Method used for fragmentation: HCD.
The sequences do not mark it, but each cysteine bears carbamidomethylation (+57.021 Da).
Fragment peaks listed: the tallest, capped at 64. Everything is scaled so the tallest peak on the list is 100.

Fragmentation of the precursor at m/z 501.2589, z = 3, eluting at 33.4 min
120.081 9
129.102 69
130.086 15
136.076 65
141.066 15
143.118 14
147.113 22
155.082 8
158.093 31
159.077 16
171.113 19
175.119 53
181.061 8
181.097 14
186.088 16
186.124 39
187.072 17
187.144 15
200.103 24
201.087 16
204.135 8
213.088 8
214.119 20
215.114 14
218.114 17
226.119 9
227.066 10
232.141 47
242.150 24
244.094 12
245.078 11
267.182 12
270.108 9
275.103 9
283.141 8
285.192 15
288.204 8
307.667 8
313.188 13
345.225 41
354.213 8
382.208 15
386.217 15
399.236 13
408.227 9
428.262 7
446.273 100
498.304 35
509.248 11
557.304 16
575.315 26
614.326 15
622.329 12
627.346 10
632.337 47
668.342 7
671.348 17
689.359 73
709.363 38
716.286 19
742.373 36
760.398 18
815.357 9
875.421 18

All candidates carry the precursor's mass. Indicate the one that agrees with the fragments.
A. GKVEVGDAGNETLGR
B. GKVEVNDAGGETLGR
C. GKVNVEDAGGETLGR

C, sequence GKVNVEDAGGETLGR.

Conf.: 99%
What each peak is: 143.118: int. LG-CO; 158.093: y1-NH3; 159.077: int. DA-CO; 171.113: int. LG; 175.119: y1; 186.088: int. AGG; 186.124: b2; 187.072: int. DA; 214.119: int. VN; 215.114: y2-NH3; 227.066: int. ED-H2O; 232.141: y2; 244.094: int. DAG; 245.078: int. ED; 267.182: b3-H2O; 285.192: b3; 307.667: y6-H2O++; 313.188: int. VNV; 345.225: y3; 382.208: b4-NH3; 399.236: b4; 428.262: y4-H2O; 446.273: y4; 498.304: b5; 557.304: y5-H2O; 575.315: y5; 614.326: y6-H2O; 627.346: b6; 632.337: y6; 671.348: y7-H2O; 689.359: y7; 742.373: b7; 760.398: y8; 875.421: y9